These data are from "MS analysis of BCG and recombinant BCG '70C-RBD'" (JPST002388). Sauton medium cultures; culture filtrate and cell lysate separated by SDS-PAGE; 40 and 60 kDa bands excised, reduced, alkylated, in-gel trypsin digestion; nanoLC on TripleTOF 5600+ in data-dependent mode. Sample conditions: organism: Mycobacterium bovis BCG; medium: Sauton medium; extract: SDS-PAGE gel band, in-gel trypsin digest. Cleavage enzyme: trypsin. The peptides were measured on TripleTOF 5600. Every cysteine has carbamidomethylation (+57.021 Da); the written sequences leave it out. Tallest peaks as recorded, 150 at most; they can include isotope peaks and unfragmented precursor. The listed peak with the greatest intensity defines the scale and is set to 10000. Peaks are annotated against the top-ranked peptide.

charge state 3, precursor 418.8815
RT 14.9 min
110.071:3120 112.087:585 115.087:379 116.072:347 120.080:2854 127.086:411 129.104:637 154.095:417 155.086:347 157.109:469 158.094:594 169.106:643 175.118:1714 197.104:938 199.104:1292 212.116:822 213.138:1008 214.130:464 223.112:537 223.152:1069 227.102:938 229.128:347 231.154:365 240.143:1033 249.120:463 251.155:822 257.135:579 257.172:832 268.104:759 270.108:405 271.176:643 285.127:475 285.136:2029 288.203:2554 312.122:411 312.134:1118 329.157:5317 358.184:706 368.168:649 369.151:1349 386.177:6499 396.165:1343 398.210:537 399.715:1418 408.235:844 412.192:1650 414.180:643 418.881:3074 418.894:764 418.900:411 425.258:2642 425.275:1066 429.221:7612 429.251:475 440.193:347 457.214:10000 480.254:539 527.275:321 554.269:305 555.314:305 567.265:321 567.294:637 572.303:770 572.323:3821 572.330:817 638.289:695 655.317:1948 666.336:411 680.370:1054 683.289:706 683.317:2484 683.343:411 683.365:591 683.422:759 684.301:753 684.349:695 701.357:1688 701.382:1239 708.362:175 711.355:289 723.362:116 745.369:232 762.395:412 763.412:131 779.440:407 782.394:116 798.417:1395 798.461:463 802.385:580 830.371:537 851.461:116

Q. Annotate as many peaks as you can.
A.
- y(1), 175.118
- y(2), 288.203
- y(3), 425.258
- y(3)²⁺, 213.138
- y(4), 572.330
- y(5), 701.382
- y(6), 798.417
- y(6)²⁺, 399.715
- b(2), 214.130
- b(3), 329.157
- b(4), 386.177
- b(5), 457.214
- b(6), 554.269
- b(7), 683.317
- b(8), 830.371
- y(1)-H2O, 157.109
- y(1)-NH3, 158.094
- y(2)-NH3, 271.176
- y(3)-NH3, 408.235
- y(4)-NH3, 555.314
- y(5)-H2O, 683.365
- y(5)-NH3, 684.349
- y(7)-H2O, 851.461
- b(2)-NH3, 197.104
- b(3)-NH3, 312.134
- b(4)-H2O, 368.168
- b(4)-NH3, 369.151
- b(5)-NH3, 440.193
- a(4), 358.184
- a(5), 429.221
- a(7), 655.317
- a(8), 802.385
- prec³⁺, 418.881
- int(PE-CO), 199.104
- int(PE), 227.102
- int(FH-CO), 257.135
- int(FH), 285.136
- int(EFH-H2O), 396.165
- int(EFH), 414.180
- immonium H, 110.071
- immonium R-NH3, 112.087
- immonium F, 120.080

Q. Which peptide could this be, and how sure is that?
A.
- RGDGAPEFHLR (confidence 0.99)

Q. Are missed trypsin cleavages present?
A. Missed cleavages: 1; C-terminal to R1.